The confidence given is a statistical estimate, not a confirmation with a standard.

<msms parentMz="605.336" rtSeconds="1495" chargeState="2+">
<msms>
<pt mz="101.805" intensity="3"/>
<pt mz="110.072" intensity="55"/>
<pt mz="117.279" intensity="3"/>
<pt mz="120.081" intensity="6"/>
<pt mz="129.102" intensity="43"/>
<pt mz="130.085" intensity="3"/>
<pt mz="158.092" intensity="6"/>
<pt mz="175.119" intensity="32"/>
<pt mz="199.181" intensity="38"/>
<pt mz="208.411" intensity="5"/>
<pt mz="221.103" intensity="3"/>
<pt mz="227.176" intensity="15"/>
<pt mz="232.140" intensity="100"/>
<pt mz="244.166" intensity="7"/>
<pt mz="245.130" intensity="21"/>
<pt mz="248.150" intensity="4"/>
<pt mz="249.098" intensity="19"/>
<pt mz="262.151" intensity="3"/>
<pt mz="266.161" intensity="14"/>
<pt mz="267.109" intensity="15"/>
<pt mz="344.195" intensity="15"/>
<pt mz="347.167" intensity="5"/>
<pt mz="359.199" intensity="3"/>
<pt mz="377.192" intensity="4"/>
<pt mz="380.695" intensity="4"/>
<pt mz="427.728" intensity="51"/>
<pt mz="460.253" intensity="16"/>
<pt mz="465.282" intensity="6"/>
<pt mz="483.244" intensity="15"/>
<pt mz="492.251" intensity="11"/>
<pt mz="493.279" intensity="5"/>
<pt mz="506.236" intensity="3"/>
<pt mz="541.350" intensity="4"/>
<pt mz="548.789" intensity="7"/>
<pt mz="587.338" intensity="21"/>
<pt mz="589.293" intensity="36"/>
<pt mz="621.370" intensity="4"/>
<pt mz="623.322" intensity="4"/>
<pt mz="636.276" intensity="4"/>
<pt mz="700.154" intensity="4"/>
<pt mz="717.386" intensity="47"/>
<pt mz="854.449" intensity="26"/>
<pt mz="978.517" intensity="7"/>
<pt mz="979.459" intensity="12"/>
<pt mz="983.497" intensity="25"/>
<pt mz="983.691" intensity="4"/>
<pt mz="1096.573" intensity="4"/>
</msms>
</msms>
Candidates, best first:
  LLEHKEIDGR [99%]
Formula: C52H88N16O17
Theoretical neutral mass: 1208.6513 Da
Bond coverage: 9 of 9
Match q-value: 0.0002
From protein: 26S proteasome regulatory subunit 10B (PSMC6, P62333)
Order not fixed by the main ion series: none
Peak identities:
mz,ion
175.119,y1
232.140,y2
347.167,y3
460.253,y4
589.293,y5
717.386,y6
359.199,y6++
854.449,y7
427.728,y7++
983.497,y8
492.251,y8++
1096.573,y9
548.789,y9++
227.176,b2
493.279,b4
621.370,b5
978.517,b8
158.092,y1-NH3
483.244,y8-H2O++
199.181,a2
465.282,a4
249.098,internal EH-H2O
266.161,internal HK
267.109,internal EH
110.072,immonium H

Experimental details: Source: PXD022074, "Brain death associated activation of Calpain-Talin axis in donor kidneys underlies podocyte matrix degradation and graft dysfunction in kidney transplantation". The sample was prepared from Homo sapiens. Conditions of this sample: run type: fraction series; material: kidney cortex biopsy, pooled; fraction: gel slice 15. The peptides come from proteins digested with trypsin. Data acquired on Q Exactive HF.